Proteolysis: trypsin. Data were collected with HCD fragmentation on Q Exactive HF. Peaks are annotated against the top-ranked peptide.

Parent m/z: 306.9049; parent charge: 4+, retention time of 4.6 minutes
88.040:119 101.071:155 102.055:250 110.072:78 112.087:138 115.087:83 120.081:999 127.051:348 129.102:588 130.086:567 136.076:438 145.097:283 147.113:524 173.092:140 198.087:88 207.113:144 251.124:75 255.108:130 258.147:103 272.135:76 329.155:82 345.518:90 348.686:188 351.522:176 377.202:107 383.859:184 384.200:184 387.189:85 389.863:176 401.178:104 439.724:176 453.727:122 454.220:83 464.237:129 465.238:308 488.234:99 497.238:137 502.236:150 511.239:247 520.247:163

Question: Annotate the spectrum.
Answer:
88.040	imm D
102.055	imm E
112.087	imm R-17
129.102	y1-18
130.086	y1-17
136.076	imm Y
147.113	y1
258.147	y2-18
329.155	b3
348.686	y5^2
351.522	y8^3
377.202	y3
384.200	y6^2
389.863	y9^3
401.178	int. DRE
439.724	y7-18^2
520.247	int. REAY

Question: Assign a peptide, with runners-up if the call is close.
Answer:
  GDREAYRTEK, probability 99%